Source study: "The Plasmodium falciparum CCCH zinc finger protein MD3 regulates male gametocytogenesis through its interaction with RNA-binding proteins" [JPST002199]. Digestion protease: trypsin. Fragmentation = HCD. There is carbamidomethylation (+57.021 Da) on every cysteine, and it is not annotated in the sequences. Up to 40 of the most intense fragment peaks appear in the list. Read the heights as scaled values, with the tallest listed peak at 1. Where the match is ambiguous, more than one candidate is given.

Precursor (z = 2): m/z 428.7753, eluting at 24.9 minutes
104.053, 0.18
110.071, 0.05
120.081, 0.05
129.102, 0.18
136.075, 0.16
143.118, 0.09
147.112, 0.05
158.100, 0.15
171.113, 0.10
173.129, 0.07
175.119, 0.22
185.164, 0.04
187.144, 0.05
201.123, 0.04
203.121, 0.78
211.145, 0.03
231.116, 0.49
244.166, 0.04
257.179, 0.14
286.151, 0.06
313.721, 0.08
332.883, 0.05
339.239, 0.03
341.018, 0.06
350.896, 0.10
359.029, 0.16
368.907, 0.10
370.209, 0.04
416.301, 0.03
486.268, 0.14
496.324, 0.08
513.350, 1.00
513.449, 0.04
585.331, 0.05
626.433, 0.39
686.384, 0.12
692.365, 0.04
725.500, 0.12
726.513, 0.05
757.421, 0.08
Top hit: MVIPLKR, 98%
Error: -0.4 ppm | Matched intensity: 62% | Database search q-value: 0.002 | Measured neutral mass: 855.536 Da | Stretches of unproven order: L5-K6
Peak identities: [(175.119, "y1"), (416.301, "y3"), (513.350, "y4"), (257.179, "y4^2+"), (626.433, "y5"), (313.721, "y5^2+"), (725.500, "y6"), (231.116, "b2"), (496.324, "y4-NH3"), (203.121, "a2"), (211.145, "internal IP"), (339.239, "internal PLK"), (104.053, "M immonium")]